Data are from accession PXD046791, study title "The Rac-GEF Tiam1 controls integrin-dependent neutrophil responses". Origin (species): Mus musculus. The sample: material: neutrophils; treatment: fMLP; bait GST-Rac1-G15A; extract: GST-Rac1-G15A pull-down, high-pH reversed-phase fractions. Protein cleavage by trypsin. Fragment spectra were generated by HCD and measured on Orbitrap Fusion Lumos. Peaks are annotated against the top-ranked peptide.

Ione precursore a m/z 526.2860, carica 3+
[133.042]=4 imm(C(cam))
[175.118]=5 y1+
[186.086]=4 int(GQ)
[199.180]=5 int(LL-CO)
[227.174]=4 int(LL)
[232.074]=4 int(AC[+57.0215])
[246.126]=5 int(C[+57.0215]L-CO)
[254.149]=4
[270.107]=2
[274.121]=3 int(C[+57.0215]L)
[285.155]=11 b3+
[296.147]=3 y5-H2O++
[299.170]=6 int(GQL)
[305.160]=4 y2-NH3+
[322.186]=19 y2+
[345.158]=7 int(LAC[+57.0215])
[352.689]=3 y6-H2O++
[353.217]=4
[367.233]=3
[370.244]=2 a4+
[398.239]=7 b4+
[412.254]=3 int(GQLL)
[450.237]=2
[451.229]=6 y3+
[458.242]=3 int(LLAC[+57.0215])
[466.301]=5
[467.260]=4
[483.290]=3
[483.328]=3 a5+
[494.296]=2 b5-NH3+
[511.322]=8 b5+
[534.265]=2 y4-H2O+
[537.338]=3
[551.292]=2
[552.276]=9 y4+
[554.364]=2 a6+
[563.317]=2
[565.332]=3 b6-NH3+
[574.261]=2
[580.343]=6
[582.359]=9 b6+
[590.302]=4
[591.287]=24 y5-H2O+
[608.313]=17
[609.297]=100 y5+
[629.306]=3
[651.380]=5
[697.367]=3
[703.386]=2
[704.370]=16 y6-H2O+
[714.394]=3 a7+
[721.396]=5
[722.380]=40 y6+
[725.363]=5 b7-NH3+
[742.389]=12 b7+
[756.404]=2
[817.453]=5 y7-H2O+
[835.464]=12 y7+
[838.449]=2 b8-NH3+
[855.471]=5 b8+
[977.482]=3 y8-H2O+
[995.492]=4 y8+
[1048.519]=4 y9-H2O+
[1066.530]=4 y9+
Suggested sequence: VGQLLAC[+57.0215]LIGTQ[+0.9840]FR [99%]
Modified residues: carbamidomethylation on C7 and deamidation on Q12; Molecular formula: C70H117N19O20S; Calculated monoisotopic mass: 1575.8443 Da; Matched intensity: 82%; Bonds covered: 11 of 13